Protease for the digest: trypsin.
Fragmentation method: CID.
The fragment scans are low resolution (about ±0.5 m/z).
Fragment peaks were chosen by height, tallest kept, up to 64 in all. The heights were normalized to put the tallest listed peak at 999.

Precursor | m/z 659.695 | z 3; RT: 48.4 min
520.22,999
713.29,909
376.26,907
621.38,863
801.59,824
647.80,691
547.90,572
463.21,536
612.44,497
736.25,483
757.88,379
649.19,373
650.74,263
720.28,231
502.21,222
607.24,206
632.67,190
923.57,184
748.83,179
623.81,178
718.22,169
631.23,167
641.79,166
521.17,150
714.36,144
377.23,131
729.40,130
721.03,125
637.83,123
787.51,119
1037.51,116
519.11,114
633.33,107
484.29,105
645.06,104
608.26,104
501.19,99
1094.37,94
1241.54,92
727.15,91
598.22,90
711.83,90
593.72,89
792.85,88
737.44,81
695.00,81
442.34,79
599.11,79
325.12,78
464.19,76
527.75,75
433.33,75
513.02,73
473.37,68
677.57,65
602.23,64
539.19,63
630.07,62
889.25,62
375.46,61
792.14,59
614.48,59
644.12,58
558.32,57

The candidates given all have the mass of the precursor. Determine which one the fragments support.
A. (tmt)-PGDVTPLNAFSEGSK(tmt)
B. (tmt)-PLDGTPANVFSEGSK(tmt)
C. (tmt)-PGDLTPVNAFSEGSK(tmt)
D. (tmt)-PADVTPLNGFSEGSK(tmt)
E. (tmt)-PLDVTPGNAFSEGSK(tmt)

Pick D, (tmt)-PADVTPLNGFSEGSK(tmt). The counts of b and y ions that match are 10 for A, 13 for B, 12 for C, 16 for D and 10 for E.

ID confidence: 99%
Peak labels: y4++ 325.12; y1+ 376.26; y1+ iso1 377.23; y6++ 442.34; y2+ 463.21; y2+ iso1 464.19; y3-H2O+ 502.21; b3+ 513.02; y3+ 520.22; y3+ iso1 521.17; y8++ 527.75; b9++ 547.90; b4+ or b10-H2O++ 612.44; b10++ 621.38; y10-H2O++ 623.81; y4-H2O+ 631.23; y10++ 632.67; y4+ 649.19; b5+ 713.29; b5+ iso1 714.36; y5-H2O+ 718.22; b12-H2O++ 720.28; b12++ 729.40; y5+ 736.25; y5+ iso1 737.44; b13-H2O++ 748.83; b13++ 757.88; b14++ 801.59; b7+ 923.57; b8+ 1037.51; b9+ 1094.37; b10+ 1241.54